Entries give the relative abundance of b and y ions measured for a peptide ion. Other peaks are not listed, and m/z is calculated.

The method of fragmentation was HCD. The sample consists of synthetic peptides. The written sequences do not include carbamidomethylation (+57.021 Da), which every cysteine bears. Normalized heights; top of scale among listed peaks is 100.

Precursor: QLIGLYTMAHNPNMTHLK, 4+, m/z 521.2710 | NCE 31
147.113(67) <y1>
242.150(33) <b2>
260.197(31) <y2>
397.256(25) <y3>
412.255(28) <b4>
420.723(33) <y7++>
498.303(28) <y4>
525.340(14) <b5>
546.274(53) <y9++>
581.793(47) <y10++>
629.344(31) <y5>
647.313(53) <y11++>
688.403(11) <b6>
697.837(100) <y12++>
743.387(11) <y6>
779.369(86) <y13++>
840.440(97) <y7>
864.421(25) <y15++>
954.483(44) <y8>

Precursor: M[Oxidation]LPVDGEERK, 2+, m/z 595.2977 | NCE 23
261.127(38) <b2>
303.214(6) <y2>
358.180(1) <b3>
432.257(4) <y3>
457.248(3) <b4>
465.238(91) <y8++>
521.780(1) <y9++>
522.245(1) <b9++>
572.275(17) <b5>
618.321(25) <y5>
733.348(10) <y6>
758.339(2) <b7>
832.416(3) <y7>
887.382(2) <b8>
929.469(100) <y8>
1043.483(1) <b9>

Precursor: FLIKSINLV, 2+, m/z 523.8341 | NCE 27
118.086(29) <y1>
231.170(24) <y2>
261.160(45) <b2>
345.213(3) <y3>
374.244(4) <b3>
408.753(20) <b7++>
465.295(7) <b8++>
502.339(3) <b4>
545.329(1) <y5>
589.371(3) <b5>
673.424(16) <y6>
702.455(9) <b6>
786.508(66) <y7>
816.498(100) <b7>
899.592(8) <y8>
929.582(37) <b8>

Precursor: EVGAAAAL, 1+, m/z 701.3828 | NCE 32
132.102(10) <y1>
203.139(47) <y2>
229.118(22) <b2>
274.176(12) <y3>
286.140(53) <b3>
345.213(12) <y4>
357.177(75) <b4>
428.214(75) <b5>
473.272(6) <y6>
499.251(100) <b6>
570.288(35) <b7>

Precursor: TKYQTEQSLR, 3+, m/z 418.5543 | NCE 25
175.119(16) <y1>
188.121(2) <y3++>
230.150(16) <b2>
252.150(4) <y4++>
288.203(10) <y2>
311.663(6) <b5++>
375.235(60) <y3>
376.185(3) <b6++>
393.213(5) <b3>
503.294(100) <y4>
512.757(3) <y8++>
521.272(8) <b4>
576.804(10) <y9++>
622.320(8) <b5>
632.336(22) <y5>
733.384(14) <y6>
751.362(6) <b6>
861.442(1) <y7>